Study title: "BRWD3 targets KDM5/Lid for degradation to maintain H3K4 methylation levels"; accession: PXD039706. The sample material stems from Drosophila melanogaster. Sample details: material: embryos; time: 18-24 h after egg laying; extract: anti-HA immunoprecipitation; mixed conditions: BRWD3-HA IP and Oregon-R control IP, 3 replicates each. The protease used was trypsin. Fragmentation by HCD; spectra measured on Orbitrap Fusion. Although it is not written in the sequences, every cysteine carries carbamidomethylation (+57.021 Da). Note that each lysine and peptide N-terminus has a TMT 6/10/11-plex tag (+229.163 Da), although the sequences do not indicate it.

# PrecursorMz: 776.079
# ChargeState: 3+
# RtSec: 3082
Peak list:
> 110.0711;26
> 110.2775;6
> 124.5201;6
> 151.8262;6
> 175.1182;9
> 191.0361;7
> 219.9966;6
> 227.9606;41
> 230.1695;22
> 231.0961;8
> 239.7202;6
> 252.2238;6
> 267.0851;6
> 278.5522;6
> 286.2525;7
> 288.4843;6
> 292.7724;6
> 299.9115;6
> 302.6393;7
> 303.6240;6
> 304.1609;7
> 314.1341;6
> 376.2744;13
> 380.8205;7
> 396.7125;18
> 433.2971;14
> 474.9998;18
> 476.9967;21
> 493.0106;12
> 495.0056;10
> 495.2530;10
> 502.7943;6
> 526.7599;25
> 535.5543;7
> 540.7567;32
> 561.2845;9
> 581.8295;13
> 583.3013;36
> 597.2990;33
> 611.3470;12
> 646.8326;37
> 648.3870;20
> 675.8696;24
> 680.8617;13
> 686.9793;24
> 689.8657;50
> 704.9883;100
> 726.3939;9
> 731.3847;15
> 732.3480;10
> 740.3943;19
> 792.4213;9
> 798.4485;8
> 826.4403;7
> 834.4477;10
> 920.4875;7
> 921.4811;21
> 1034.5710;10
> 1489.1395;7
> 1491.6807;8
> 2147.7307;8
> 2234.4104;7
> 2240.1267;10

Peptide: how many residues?
Residue count: 17.

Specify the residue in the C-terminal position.
That is lysine (K).

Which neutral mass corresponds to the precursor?
The neutral mass is 2325.215 Da, from (m/z − 1.00728) × 3.

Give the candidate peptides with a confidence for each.
YRQDQCIVISGESGAGK
Estimated probability: 99%

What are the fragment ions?
- y_1, 376.2744
- y_2, 433.2971
- y_5, 648.3870
- y_7, 834.4477
- y_8, 921.4811
- y_9, 1034.5710
- b_4, 792.4213
- b_4²⁺, 396.7125
- b_6²⁺, 540.7567
- b_7²⁺, 597.2990
- b_8²⁺, 646.8326
- tag ion, 230.1695

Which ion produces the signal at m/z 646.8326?
The ion at m/z 646.8326 is b_8²⁺, corresponding to the first 8 residues (YRQDQCIV), charge 2+.

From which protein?
Myosin-VIIa (ck, Q9V3Z6), residues 146 to 162.